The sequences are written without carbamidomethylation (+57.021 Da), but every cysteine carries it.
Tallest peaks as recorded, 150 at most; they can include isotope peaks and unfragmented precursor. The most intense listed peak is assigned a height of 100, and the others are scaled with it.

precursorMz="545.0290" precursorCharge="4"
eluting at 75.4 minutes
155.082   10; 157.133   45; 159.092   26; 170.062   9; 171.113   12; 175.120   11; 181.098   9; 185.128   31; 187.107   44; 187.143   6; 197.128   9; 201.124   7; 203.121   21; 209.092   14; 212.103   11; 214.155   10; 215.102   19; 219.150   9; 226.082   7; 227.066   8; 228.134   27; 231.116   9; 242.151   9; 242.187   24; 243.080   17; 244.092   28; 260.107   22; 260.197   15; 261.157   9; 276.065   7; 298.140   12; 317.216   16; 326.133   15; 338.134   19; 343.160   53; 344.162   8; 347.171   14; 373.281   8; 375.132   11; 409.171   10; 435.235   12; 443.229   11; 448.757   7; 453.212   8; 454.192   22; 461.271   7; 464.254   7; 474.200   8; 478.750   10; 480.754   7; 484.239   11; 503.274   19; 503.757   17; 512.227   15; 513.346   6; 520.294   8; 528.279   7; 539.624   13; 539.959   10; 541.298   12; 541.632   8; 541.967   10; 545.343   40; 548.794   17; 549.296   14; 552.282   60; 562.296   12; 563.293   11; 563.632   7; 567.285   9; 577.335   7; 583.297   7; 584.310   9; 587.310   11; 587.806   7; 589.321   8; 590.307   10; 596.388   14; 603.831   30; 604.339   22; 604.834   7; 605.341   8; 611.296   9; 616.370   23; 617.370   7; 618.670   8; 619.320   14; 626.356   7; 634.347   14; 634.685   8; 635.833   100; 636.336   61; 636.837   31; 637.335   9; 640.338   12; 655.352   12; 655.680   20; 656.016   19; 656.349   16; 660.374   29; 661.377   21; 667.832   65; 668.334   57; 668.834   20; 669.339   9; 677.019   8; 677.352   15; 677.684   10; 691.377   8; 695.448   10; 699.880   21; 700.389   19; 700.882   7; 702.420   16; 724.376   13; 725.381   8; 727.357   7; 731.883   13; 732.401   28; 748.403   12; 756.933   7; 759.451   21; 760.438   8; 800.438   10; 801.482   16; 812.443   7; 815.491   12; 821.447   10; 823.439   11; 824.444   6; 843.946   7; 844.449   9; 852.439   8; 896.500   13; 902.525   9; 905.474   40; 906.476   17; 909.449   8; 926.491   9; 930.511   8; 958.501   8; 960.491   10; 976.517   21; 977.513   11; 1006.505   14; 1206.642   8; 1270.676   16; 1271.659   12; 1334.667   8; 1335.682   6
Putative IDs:
1. MQDVQLKPGGYHVM[Oxidation]LM[Oxidation]GLK - 90%
Modified residues: oxidation on M14 and oxidation on M16; Elemental formula: C95H157N25O27S3; Protein match: Copper chaperone PCu(A)C (Rmet_0137, Q1LS53); Taxon: Cupriavidus metallidurans; Precursor neutral mass: 2176.087 Da; Order taken from the database: M1-Q2, Q5-L6, P8-G10, L18-K19
Fragment matches: 242.187 -> y2-18 | 243.080 -> b2-17 | 260.107 -> b2 | 260.197 -> y2 | 317.216 -> y3 | 375.132 -> b3 | 448.757 -> y8-64^2+ | 464.254 -> y4 | 474.200 -> b4 | 480.754 -> y8^2+ | 562.296 -> y9^2+ | 577.335 -> y5 | 635.833 -> y12-64^2+ | 636.336 -> y12-64^2+ isotope | 636.837 -> y12-64^2+ 2nd isotope | 637.335 -> y12-64^2+ 3rd isotope | 660.374 -> y6-64 | 661.377 -> y6-64 isotope | 667.832 -> y12^2+ | 668.334 -> y12^2+ isotope | 668.834 -> y12^2+ 2nd isotope | 669.339 -> y12^2+ 3rd isotope | 699.880 -> y13-64^2+ | 724.376 -> y6 | 725.381 -> y6 isotope | 727.357 -> b13^2+ | 731.883 -> y13^2+ | 823.439 -> y7 | 824.444 -> y7 isotope | 843.946 -> y15-17^2+ | 844.449 -> y15-17^2+ isotope | 852.439 -> y15^2+ | 896.500 -> y8-64 | 960.491 -> y8 | 1334.667 -> y12 | 1335.682 -> y12 isotope

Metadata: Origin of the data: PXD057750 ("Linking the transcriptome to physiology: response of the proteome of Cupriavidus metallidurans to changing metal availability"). The sample is from Cupriavidus metallidurans CH34. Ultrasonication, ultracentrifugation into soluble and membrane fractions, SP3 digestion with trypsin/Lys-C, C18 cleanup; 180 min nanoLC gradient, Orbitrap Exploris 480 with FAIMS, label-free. Sample details: medium: Tris-buffered mineral salt medium with sodium gluconate. Protease: trypsin. Acquired on Orbitrap Exploris 480 with HCD.